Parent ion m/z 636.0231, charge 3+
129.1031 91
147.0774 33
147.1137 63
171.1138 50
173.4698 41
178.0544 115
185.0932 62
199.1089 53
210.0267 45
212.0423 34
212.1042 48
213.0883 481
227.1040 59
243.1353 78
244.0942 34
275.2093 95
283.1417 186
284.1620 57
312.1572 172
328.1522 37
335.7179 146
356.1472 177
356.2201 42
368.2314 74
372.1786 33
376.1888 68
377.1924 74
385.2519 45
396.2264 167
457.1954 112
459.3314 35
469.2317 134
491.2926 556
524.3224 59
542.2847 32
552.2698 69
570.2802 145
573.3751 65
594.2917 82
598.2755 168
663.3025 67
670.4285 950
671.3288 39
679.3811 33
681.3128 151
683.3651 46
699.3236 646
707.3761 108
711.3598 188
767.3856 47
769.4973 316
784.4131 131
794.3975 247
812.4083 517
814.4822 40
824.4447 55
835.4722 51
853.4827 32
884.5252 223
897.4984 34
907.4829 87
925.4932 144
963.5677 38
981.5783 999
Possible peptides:
- TPEELELLPDVPNAIKK (prob. 98%)
Mods: none
Theoretical neutral mass: 1905.0459 Da
Error: +0.8 ppm
Cleavages seen: 14 of 16
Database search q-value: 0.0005
Measured neutral mass: 1905.047 Da
Order not shown by the fragments: T1-P2, A14-I15
Peaks accounted for: 981.5783 [y9+]; 670.4285 [y6+]; 699.3236 [b6+]; 491.2926 [y9++]; 812.4083 [b7+]; 213.0883 [PD internal]; 769.4973 [y7+]; 794.3975 [b7-H2O+]; 884.5252 [y8+]; 711.3598 [PEELEL internal]; 283.1417 [PNA internal]; 356.1472 [PEE internal]; 312.1572 [PDV internal]; 598.2755 [PEELE internal]; 396.2264 [PNAI internal]; 681.3128 [b6-H2O+]; 335.7179 [y6++]; 570.2802 [b5+]; 925.4932 [b8+]; 469.2317 [PEEL internal]; 784.4131 [a7+]; 457.1954 [b4+]; 275.2093 [y2+]; 129.1031 [y1-H2O+]; 907.4829 [b8-H2O+]; 594.2917 [PDVPNA internal]; 243.1353 [EL internal]; 552.2698 [b5-H2O+]; 573.3751 [y5+]; 147.1137 [y1+]; 185.0932 [PD-CO internal]; 524.3224 [PNAIK internal]; 227.1040 [PE internal]; 199.1089 [b2+]; 171.1138 [a2+]; 212.1042 [PN internal]; 385.2519 [y7++]; 356.2201 [LEL internal]; 671.3288 [a6+]; 963.5677 [y9-H2O+]; 328.1522 [b3+]; 459.3314 [y4+]; 897.4984 [a8+]; 372.1786 [EEL internal]; 542.2847 [a5+]

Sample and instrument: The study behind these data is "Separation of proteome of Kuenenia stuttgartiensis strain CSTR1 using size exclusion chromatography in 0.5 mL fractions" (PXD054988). The sample originates from Candidatus Kuenenia stuttgartensis. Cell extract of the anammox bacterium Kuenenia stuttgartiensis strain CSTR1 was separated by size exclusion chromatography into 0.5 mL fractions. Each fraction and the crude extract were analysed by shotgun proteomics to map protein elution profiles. Proteins were subjected to digestion with trypsin. How were the spectra acquired? On Orbitrap Fusion, using HCD.